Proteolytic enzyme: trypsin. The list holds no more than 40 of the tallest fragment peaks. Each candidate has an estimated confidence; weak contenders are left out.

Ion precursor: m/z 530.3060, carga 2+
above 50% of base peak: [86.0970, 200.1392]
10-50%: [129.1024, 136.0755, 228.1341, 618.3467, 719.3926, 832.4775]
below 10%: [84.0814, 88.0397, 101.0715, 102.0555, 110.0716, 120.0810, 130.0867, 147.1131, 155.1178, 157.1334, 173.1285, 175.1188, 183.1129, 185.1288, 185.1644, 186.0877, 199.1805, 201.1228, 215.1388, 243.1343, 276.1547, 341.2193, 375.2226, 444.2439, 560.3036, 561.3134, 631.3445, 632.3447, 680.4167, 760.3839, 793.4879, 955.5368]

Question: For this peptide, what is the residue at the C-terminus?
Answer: Lysine [K].

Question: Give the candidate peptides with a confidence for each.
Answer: NIITGSVVEK
Est. probability: 0.99
Also possible: -

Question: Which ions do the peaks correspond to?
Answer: y_1 +K 147.1131, y_2 +E 276.1547, y_3 +V 375.2226, y_6 +GSV 618.3467, y_7 +T 719.3926, y_8 +I 832.4775, b_2 +NI 228.1341, b_3 +I 341.2193, y_1-H2O 129.1024, y_1-NH3 130.0867, a_2 200.1392, int. IT 215.1388, imm. K-NH3 84.0814, imm. L/I 86.0970, imm. E 102.0555

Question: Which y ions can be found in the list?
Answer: y1, y2, y3, y6, y7 and y8.

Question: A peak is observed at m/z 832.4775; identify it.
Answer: The ion observed at m/z 832.4775 is y_8. It represents the last 8 residues (ITGSVVEK), charge 1+.